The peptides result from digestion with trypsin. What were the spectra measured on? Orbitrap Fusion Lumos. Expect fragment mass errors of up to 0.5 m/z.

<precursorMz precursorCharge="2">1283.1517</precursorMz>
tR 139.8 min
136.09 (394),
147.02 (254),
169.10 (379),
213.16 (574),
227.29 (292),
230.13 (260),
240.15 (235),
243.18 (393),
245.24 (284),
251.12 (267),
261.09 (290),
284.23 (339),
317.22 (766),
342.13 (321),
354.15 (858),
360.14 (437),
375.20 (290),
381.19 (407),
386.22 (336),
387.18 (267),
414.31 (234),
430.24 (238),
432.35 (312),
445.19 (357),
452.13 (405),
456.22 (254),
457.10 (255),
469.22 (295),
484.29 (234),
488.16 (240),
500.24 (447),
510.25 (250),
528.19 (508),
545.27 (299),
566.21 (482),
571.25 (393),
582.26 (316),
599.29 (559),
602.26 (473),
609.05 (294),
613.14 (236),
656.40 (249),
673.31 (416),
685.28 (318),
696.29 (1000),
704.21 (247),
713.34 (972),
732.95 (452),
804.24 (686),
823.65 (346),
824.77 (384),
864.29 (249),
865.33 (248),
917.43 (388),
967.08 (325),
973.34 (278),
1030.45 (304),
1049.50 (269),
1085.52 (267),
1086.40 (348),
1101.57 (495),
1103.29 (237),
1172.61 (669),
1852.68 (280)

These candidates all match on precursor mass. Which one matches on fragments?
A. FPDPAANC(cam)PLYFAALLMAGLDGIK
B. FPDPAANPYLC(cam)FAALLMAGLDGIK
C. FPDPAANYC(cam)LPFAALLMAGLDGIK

Choice B, FPDPAANPYLC(cam)FAALLMAGLDGIK.

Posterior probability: 0.99
Fragment annotation:
696.29 → b7-NH3
713.34 → b7
317.22 → y3
804.24 → y8
1172.61 → y12
599.29 → b6
528.19 → b5
1101.57 → y11
602.26 → y6
500.24 → a5
360.14 → b3
673.31 → y7
136.09 → immonium Y
571.25 → a6
917.43 → y9
1086.40 → b10
342.13 → b3-H2O
685.28 → a7
432.35 → y4
1030.45 → y10
545.27 → y5
245.24 → b2
973.34 → b9
457.10 → b4
147.02 → y1
510.25 → b5-H2O
656.40 → y7-NH3